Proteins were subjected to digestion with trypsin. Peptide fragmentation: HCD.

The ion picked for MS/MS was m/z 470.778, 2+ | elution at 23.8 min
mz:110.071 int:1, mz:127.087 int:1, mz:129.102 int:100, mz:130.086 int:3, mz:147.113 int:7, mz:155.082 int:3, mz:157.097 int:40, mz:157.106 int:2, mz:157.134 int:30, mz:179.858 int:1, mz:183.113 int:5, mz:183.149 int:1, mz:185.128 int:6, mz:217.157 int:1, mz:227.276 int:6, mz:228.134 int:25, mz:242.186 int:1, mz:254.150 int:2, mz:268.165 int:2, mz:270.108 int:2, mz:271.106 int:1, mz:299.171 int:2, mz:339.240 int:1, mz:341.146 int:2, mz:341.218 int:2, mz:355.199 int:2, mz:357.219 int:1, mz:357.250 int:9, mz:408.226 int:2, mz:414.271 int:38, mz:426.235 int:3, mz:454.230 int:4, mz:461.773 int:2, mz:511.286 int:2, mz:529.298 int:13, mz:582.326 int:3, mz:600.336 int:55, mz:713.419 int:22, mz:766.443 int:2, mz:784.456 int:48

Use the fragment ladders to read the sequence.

The neutral mass is 939.541 Da for the 2+ precursor at m/z 470.778.

From a start of water plus a proton (19.018), the y ions read from the C-terminal end:
y1 147.113: +128.095 = K
y3 357.250: +210.137 = possibly L/I + P (order not shown)
y4 414.271: +57.021 = G
y5 529.298: +115.027 = D
y6 600.336: +71.038 = A
y7 713.419: +113.083 = L/I
y8 784.456: +71.037 = A
Last y ion to MH+: 156.09 = possibly R, or G + V (order not shown)

Reading from the N-terminal end, the b series starts at a proton (1.007):
b(n) 157.097: +156.090 = possibly R, or G + V (order not shown)
b(n) 228.134: +71.037 = A
b(n) 341.218: +113.084 = L/I

Combined: {156.090}ALADG{210.137}K. These steps give only the mass of each gap. Read L as L or I.

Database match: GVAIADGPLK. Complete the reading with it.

156.090 = GV (calculated 156.090)
210.137 = PL (calculated 210.137)
The peptide's calculated mass is 939.539 Da.

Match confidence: 0.99
Peaks accounted for:
127.087 → internal GP-28
129.102 → a2
130.086 → y1-17
147.113 → y1
155.082 → internal GP
157.097 → b2
157.134 → internal AI-28
185.128 → internal AI
228.134 → b3
242.186 → y2-18
268.165 → internal GPL
270.108 → internal DGP
339.240 → y3-18
341.146 → internal ADGP
341.218 → b4
357.250 → y3
414.271 → y4
461.773 → precursor-18^2+
511.286 → y5-18
529.298 → y5
582.326 → y6-18
600.336 → y6
713.419 → y7
766.443 → y8-18
784.456 → y8